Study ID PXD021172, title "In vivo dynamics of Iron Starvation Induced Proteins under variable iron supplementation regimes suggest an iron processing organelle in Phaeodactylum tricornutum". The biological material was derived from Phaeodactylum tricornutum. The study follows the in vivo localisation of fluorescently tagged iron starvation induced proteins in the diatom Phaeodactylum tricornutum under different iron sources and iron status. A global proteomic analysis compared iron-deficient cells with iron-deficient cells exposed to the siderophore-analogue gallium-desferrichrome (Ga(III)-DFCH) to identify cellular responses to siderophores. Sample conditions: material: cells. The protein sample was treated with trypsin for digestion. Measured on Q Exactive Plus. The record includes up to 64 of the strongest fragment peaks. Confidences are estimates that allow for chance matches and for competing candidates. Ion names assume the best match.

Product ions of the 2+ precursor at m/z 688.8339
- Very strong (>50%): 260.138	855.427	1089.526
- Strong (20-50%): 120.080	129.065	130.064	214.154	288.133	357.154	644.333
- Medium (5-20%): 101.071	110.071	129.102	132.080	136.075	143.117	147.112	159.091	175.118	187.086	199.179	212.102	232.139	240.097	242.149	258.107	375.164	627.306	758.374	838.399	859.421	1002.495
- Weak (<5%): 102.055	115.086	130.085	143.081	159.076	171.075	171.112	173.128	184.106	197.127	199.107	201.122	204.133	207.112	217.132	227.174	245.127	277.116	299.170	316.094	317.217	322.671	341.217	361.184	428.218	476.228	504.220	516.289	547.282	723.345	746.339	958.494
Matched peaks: {"y1": 175.118, "y2": 361.184, "y4": 547.282, "y5": 644.333, "y5++": 322.671, "y6": 758.374, "y7": 855.427, "y7++": 428.218, "y8": 1002.495, "y9": 1089.526, "b2": 288.133, "b3": 375.164, "y5-NH3": 627.306, "y7-NH3": 838.399, "b3-H2O": 357.154, "b4-H2O": 504.220, "a2": 260.138, "internal PN-CO": 184.106, "internal PN": 212.102, "internal FP-CO": 217.132, "internal FP": 245.127, "F immonium": 120.080, "W immonium": 159.091}
Putative peptide: TWSFPNPSVE[Carbamidomethyl]R
Confidence: moderate, 70%